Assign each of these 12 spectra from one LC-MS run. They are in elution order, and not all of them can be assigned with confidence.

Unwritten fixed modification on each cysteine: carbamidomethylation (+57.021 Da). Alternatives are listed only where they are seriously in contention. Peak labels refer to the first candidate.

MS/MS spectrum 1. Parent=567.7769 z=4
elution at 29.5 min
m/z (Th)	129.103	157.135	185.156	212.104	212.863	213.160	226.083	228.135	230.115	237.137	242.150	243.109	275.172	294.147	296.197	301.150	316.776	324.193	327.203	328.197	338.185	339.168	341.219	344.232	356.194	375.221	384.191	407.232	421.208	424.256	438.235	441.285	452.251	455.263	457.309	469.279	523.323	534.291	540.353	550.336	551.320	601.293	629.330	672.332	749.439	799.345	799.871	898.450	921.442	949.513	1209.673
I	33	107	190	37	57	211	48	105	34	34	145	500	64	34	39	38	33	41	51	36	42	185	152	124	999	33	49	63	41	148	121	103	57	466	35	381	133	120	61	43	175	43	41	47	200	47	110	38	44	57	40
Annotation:
275.172: y3
601.293: y7
672.332: y8
799.871: y18++
230.115: b3
301.150: b4
898.450: b13
129.103: y1-H2O
212.104: b3-H2O
Peptide call: AASAALGGAGGGGRPDMAQAGGPDGAK
Chance of being right: 90%
PTMs: none
Formula: C91H150N32O34S
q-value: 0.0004
Protein: Alanine--tRNA ligase (alaS, Q57CU0)

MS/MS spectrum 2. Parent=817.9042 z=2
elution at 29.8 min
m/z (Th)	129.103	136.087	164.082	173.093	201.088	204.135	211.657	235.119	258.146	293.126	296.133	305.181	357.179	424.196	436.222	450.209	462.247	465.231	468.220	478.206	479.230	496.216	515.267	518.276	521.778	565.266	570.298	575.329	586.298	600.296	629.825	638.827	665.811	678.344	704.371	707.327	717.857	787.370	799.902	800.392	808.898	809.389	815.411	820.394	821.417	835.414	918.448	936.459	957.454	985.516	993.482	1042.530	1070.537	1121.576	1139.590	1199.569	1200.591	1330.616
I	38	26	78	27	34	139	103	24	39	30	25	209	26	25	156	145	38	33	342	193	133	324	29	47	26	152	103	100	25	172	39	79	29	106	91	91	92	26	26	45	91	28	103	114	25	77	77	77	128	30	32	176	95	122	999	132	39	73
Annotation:
204.135: y2
305.181: y3
436.222: y4
565.266: y5
678.344: y6
815.411: y7
985.516: y9
1042.530: y10
521.778: y10++
1139.590: y11
570.298: y11++
638.827: y12++
717.857: y14++
201.088: b2
496.216: b5
820.394: b9
957.454: b10
479.230: b10++
1070.537: b11
1199.569: b12
600.296: b12++
1330.616: b13
665.811: b13++
129.103: y1-H2O
1121.576: y11-H2O
629.825: y12-H2O++
478.206: b5-H2O
707.327: b14-H2O++
173.093: a2
468.220: a5
808.898: p-H2O++
809.389: p-NH3++
235.119: internal-HP
296.133: internal-GTH
462.247: internal-PGGIH
575.329: internal-PGGIHI
Peptide call: AEGTHPGGIHIEMTGK
Chance of being right: 99%
PTMs: none
Formula: C69H111N21O23S
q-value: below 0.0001
Protein: Phospho-2-dehydro-3-deoxyheptonate aldolase (dhs, Q57DB6)

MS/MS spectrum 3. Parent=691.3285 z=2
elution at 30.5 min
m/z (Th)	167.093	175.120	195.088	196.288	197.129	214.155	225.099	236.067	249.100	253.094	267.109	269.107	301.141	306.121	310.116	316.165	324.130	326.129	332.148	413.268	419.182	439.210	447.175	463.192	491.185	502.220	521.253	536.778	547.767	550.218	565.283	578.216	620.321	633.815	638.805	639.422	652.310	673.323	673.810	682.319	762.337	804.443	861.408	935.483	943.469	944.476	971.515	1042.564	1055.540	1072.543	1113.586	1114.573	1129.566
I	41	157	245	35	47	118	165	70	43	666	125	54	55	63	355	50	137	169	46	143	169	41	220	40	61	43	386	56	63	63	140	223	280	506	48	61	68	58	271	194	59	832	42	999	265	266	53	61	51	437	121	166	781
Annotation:
175.120: y1
521.253: y5
620.321: y6
804.443: y8
935.483: y9
1072.543: y10
536.778: y10++
1129.566: y11
565.283: y11++
633.815: y12++
253.094: b2
310.116: b3
447.175: b4
578.216: b5
762.337: b7
861.408: b8
316.165: y3-NH3
225.099: a2
419.182: a4
550.218: a5
682.319: p-H2O++
167.093: internal-HG-CO
195.088: internal-HG
269.107: internal-HM
326.129: internal-GHM
332.148: internal-HGH
463.192: internal-HGHM
Peptide call: DHGHMLAVGMSAR
Chance of being right: 99%
PTMs: none
Formula: C56H92N20O17S2
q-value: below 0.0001
Protein: Pyruvate dehydrogenase E1 component subunit alpha (pdhA, Q57D10)

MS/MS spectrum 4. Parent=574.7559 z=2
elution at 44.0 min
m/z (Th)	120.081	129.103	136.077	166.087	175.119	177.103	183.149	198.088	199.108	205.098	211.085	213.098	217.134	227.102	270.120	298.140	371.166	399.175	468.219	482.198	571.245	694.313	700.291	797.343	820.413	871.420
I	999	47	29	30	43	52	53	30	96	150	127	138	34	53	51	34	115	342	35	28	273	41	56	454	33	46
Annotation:
213.098: y2
270.120: y3
371.166: y4
571.245: y6
700.291: y7
797.343: y8
399.175: y8++
205.098: b2
482.198: y5-H2O
177.103: a2
199.108: internal-PE-CO
227.102: internal-PE
298.140: internal-PEA
120.081: F immonium
Peptide call: FGFPEAETGHG
Chance of being right: 99%
PTMs: none
Formula: C52H69N13O17
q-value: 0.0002
Protein: Aminomethyltransferase, hypothetical (BruAb1_0684, Q57E75)

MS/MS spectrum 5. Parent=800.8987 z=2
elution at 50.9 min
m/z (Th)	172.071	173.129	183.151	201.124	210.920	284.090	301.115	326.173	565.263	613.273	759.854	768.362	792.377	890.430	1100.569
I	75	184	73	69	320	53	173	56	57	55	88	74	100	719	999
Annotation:
565.263: y5
890.430: y8
1100.569: y10
201.124: b2
173.129: a2
792.377: p-NH3++
172.071: internal-NG
301.115: internal-NGE
326.173: internal-PLD
Peptide call: SLNGEPLPLDSAEMK
Chance of being right: 90%
PTMs: none
Formula: C68H113N17O25S
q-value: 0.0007
Protein: Cytochrome c family protein (BruAb2_0829, Q577G2)

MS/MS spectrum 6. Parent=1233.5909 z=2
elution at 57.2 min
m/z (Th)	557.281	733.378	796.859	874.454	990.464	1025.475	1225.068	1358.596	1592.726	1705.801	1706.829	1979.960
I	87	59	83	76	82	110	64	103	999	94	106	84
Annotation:
557.281: y5
1025.475: y10
1358.596: y13
1592.726: y15
796.859: y15++
1705.801: y16
874.454: b8
1225.068: p-NH3++
Peptide call: MSGLVCLLPHGFEGQGPEHSSAR
Chance of being right: 60%
Other possibilities: something else - 40%

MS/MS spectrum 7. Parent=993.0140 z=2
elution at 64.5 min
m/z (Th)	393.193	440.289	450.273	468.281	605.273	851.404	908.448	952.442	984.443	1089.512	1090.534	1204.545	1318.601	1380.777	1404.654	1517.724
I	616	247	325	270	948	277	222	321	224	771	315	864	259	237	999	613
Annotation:
393.193: y3
605.273: y5
851.404: y7
952.442: y8
1089.512: y9
1204.545: y10
1404.654: y12
1517.724: y13
468.281: b5
1380.777: b13
450.273: b5-H2O
440.289: a5
Peptide call: LGPSLISIDHTFVPDSMR
Chance of being right: 90%
PTMs: none
Formula: C88H141N23O27S
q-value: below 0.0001
Protein: N-acetyltransferase domain-containing protein (BruAb1_1581, Q57BS8)

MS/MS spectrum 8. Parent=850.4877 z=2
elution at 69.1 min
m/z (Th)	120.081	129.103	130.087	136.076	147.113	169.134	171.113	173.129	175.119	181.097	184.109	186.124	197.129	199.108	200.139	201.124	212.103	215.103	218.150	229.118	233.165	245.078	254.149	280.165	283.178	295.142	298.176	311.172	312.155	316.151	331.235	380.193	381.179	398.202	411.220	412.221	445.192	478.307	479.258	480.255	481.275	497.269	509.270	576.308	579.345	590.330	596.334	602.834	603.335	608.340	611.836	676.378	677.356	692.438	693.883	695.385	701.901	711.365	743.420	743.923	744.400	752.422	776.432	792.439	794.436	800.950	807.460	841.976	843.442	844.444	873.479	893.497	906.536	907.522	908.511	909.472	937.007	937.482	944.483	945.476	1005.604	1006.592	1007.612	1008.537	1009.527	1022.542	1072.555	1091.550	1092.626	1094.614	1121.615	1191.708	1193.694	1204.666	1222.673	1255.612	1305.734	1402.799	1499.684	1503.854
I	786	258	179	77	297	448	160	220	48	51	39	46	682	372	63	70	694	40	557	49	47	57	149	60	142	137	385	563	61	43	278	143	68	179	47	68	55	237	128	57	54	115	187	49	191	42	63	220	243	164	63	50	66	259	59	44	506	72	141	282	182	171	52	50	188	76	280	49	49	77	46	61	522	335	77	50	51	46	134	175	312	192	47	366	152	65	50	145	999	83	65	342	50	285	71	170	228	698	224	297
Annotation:
147.113: y1
218.150: y2
331.235: y3
478.307: y4
579.345: y5
692.438: y6
807.460: y7
906.536: y8
1005.604: y9
1092.626: y10
1191.708: y11
1305.734: y12
1402.799: y13
701.901: y13++
1503.854: y14
752.422: y14++
800.950: y15++
197.129: b2
298.176: b3
509.270: b5
608.340: b6
695.385: b7
794.436: b8
893.497: b9
1008.537: b10
1121.615: b11
1222.673: b12
129.103: y1-H2O
130.087: y1-NH3
200.139: y2-H2O
201.124: y2-NH3
743.420: y14-H2O++
743.923: y14-NH3++
792.439: y15-NH3++
280.165: b3-H2O
590.330: b6-H2O
677.356: b7-H2O
776.432: b8-H2O
1204.666: b12-H2O
169.134: a2
481.275: a5
841.976: p-NH3++
171.113: internal-PT-CO
181.097: internal-PT-H2O
184.109: internal-PN-CO
199.108: internal-PT
212.103: internal-PN
215.103: internal-VD
229.118: internal-DL
311.172: internal-PNV
398.202: internal-PNVS
412.221: internal-TPNV
497.269: internal-PNVSV
120.081: F immonium
Peptide call: VPTPNVSVVDLTFIAK
Chance of being right: 99%
PTMs: none
Formula: C79H130N18O23
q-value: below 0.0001
Protein: Glyceraldehyde-3-phosphate dehydrogenase (gap, Q57BF2)

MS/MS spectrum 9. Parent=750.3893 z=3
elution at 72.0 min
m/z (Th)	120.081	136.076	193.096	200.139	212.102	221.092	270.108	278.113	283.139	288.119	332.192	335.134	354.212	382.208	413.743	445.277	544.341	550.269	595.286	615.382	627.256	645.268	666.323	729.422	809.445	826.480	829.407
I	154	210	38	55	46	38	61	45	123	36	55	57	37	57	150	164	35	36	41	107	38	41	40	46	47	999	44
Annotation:
332.192: y3
445.277: y4
544.341: y5
615.382: y6
729.422: y7
826.480: y8
413.743: y8++
288.119: b3
645.268: b6
829.407: b8
200.139: y2-H2O
809.445: y8-NH3
270.108: b3-H2O
627.256: b6-H2O
193.096: internal-GY-CO
212.102: internal-PN
221.092: internal-GY
278.113: internal-YN
283.139: internal-PNA
335.134: internal-GYN
382.208: internal-PNAV
120.081: F immonium
136.076: Y immonium
Peptide call: ASEIDEIAFGYNIPNAVLNAK
Chance of being right: 90%
PTMs: none
Formula: C101H157N25O33
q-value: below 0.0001
Protein: UbiH, 2-octaprenyl-6-methoxyphenol hydroxylase (ubiH, Q577X2)

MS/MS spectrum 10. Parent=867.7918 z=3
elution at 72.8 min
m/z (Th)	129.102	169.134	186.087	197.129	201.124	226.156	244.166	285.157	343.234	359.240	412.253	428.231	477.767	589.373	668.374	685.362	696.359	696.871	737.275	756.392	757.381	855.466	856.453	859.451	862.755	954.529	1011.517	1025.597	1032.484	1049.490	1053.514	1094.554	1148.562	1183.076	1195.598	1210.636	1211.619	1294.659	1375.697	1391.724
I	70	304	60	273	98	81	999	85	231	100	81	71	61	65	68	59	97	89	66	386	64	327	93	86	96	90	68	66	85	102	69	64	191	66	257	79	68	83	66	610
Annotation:
244.166: y2
343.234: y3
589.373: y5
1094.554: y9
1195.598: y10
1294.659: y11
1391.724: y12
696.359: y12++
201.124: b2
685.362: b8
756.392: b9
855.466: b10
954.529: b11
1210.636: b14
129.102: y1-H2O
226.156: y2-H2O
169.134: internal-PV-CO
186.087: internal-AN
197.129: internal-PV
285.157: internal-VAN
Peptide call: VTDGGIAAAVVANAPVTEDNFFVVPK
Chance of being right: 90%
PTMs: none
Formula: C118H185N29O37
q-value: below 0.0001
Protein: Aspartyl/glutamyl-tRNA(Asn/Gln) amidotransferase subunit C (gatC, Q577Z4)

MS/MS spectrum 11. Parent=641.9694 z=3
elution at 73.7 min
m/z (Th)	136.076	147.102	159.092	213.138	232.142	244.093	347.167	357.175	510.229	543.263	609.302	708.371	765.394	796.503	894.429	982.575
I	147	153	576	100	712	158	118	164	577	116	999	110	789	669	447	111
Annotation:
232.142: y2
347.167: y3
510.229: y4
609.302: y5
708.371: y6
765.394: y7
894.429: y8
244.093: b2
357.175: b3
543.263: b4
136.076: Y immonium
159.092: W immonium
Peptide call: ENIWVCDIEGVVYDGR
Chance of being right: 99%
PTMs: only the fixed ones
Formula: C84H126N22O28S
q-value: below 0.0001
Protein: MaeB, NADP-dependent malic enzyme (maeB, Q57DB2)

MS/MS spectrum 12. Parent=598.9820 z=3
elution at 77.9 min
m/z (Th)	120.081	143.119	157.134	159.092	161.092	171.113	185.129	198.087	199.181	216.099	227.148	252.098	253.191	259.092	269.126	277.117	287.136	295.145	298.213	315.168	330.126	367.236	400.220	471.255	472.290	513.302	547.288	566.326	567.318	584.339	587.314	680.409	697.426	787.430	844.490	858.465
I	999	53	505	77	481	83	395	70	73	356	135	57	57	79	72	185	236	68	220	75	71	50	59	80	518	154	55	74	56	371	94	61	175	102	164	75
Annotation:
161.092: y2
185.129: b2
298.213: b3
513.302: b5
584.339: b6
697.426: b7
844.490: b8
367.236: b4-H2O
566.326: b6-H2O
567.318: b6-NH3
157.134: a2
143.119: internal-VA-CO
171.113: internal-VA
198.087: internal-SQ-H2O
216.099: internal-SQ
259.092: internal-EE
269.126: internal-SQA-H2O
277.117: internal-FE
287.136: internal-SQA
295.145: internal-FF
315.168: internal-SQV
400.220: internal-ISQA
120.081: F immonium
Peptide call: ALISQALFFEEASQVAA
Chance of being right: 90%
PTMs: none
Formula: C82H127N19O26
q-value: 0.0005
Protein: Response regulator (BruAb1_1644, Q57BM0)
Probably co-isolated: LIAIWPELASIDPVTR [z=3] - y4 472.290, y5 587.314, y7 787.430, y8 858.465

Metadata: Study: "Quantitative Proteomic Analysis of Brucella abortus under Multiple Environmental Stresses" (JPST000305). The analysed material came from Brucella abortus. The sample: strain: 104-M; material: cells. The digesting enzyme was trypsin. Spectra were acquired on Q Exactive.